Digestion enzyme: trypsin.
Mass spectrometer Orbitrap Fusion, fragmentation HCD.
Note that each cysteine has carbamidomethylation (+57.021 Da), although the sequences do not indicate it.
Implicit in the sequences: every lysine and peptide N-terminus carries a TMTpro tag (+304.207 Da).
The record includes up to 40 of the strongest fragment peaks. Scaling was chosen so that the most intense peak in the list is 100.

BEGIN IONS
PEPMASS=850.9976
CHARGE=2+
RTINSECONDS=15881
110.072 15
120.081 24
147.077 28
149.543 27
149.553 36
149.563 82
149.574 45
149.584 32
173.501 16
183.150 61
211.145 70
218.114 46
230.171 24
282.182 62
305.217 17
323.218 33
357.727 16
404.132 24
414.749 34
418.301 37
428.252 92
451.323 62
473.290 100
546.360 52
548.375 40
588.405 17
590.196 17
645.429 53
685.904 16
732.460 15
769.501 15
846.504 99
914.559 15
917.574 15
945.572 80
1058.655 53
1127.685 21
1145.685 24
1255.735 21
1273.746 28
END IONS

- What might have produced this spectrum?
  LQVSNVLSQPLAQ, 99%

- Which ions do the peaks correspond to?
  - 147.077: y1
- 183.150: internal PL-CO
- 211.145: internal PL
- 218.114: y2
- 282.182: internal PLA
- 305.217: intact tag
- 418.301: b1
- 428.252: y4
- 546.360: b2
- 645.429: b3
- 732.460: b4
- 846.504: b5
- 917.574: a6
- 945.572: b6
- 1058.655: b7
- 1127.685: b8-H2O
- 1145.685: b8
- 1255.735: b9-H2O
- 1273.746: b9

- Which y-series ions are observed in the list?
  y1, y2 and y4.

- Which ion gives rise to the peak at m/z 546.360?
  m/z 546.360: b2, the first 2 residues (LQ), charge 1+.